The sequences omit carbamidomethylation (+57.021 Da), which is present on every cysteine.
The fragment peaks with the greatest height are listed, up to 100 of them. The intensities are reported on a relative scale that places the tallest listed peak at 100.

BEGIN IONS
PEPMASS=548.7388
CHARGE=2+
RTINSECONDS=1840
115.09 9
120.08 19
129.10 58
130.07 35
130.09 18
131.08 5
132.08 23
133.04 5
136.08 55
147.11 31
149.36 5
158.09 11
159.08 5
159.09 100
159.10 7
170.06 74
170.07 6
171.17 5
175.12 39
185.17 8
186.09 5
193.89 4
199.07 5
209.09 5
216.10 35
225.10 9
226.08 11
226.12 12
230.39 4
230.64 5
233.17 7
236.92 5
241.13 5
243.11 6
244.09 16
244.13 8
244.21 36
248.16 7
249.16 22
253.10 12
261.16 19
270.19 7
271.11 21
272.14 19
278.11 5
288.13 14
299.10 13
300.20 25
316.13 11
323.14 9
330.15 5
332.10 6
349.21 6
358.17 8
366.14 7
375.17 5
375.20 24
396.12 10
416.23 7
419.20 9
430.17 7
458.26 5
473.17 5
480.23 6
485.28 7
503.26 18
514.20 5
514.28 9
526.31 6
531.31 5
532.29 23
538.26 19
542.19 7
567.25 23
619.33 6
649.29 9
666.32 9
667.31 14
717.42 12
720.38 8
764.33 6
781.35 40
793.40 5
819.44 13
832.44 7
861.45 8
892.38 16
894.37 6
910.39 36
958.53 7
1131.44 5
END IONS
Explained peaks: 129.10 [y1-H2O], 130.09 [y1-NH3], 136.08 [Y immonium], 147.11 [y1], 159.09 [W immonium], 244.13 [y2-NH3], 261.16 [y2], 288.13 [a2], 316.13 [b2], 358.17 [y3-NH3], 375.20 [y3], 430.17 [b3], 538.26 [y4], 542.19 [b4-NH3], 649.29 [y5-H2O], 667.31 [y5], 764.33 [y6-NH3], 781.35 [y6], 892.38 [y7-H2O], 910.39 [y7]
Ranking:
1) WENEYNNK, almost certain, 99%
PTMs: none; Molecular formula: C48H65N13O17; Explained intensity: 38%; Bonds covered: 7 of 7; Taxon: Entamoeba histolytica; Precursor neutral mass: 1095.463 Da

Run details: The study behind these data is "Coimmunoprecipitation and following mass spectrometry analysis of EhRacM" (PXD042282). In terms of species, the sample is from Entamoeba histolytica HM-1:IMSS. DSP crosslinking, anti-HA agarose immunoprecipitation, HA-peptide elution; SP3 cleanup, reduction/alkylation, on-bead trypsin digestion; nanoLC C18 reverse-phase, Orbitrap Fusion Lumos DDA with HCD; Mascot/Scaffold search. Sample details: strain: HM-1:IMSS; material: trophozoites; genotype: empty vector (pEhEx-HA mock); treatment: DSP crosslinking; medium: BIS medium; extract: anti-HA co-immunoprecipitation eluate. Digestion: trypsin. Data were collected on Orbitrap Fusion Lumos.